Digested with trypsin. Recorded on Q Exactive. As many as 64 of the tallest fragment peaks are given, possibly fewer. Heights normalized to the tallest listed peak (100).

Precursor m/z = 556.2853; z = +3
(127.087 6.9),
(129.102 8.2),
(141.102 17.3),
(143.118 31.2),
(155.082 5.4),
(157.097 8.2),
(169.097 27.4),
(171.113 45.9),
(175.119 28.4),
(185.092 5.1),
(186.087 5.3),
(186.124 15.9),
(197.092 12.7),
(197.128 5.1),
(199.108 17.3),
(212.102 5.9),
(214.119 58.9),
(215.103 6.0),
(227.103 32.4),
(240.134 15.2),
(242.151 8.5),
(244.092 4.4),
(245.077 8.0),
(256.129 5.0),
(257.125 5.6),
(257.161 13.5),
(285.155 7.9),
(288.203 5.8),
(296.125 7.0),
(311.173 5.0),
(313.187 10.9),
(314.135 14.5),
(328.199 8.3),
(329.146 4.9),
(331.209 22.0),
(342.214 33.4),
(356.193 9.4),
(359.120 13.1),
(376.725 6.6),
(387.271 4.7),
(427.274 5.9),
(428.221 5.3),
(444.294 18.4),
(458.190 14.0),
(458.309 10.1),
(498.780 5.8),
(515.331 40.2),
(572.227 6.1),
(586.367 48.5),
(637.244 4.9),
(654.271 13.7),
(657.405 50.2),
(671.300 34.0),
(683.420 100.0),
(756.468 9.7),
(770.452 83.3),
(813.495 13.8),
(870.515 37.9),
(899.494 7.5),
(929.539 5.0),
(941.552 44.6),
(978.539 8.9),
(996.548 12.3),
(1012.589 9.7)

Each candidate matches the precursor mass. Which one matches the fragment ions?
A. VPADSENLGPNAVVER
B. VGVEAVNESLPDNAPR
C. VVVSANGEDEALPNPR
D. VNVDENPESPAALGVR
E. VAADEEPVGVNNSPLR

D - VNVDENPESPAALGVR.

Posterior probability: 99%
Peak labels: GV-CO internal (129.102), PA-CO internal (141.102), GV internal (157.097), PA internal (169.097), y1+ (175.119), SP internal (185.092), a2+ (186.124), b2-NH3+ (197.092), PE-CO internal (199.108), NP internal (212.102), b2+ (214.119), VD internal (215.103), PE internal (227.103), PAA internal (240.134), EN internal (244.092), DE internal (245.077), SPA internal (256.129), y2-NH3+ (257.161), PES-H2O internal (296.125), b3+ (313.187), PES internal (314.135), NVD internal (329.146), y3+ (331.209), y7++ (342.214), DEN internal (359.120), y8-H2O++ (376.725), y4+ (444.294), NVDE internal (458.190), y10++ (498.780), y5+ (515.331), y6+ (586.367), b6-NH3+ (654.271), b6+ (671.300), y7+ (683.420), y8+ (770.452), y9+ (899.494), y10-H2O+ (978.539), y10+ (996.548)
Likely also present: VAAGGVAQAVLR, charge 2, m/z 556.33; its peaks: b2+ (171.113), b3+ (242.151), y2+ (288.203), b5+ (356.193), y3+ (387.271), y4+ (458.309), y6+ (657.405), y7+ (756.468), y8+ (813.495), y9+ (870.515), y10+ (941.552), y11+ (1012.589)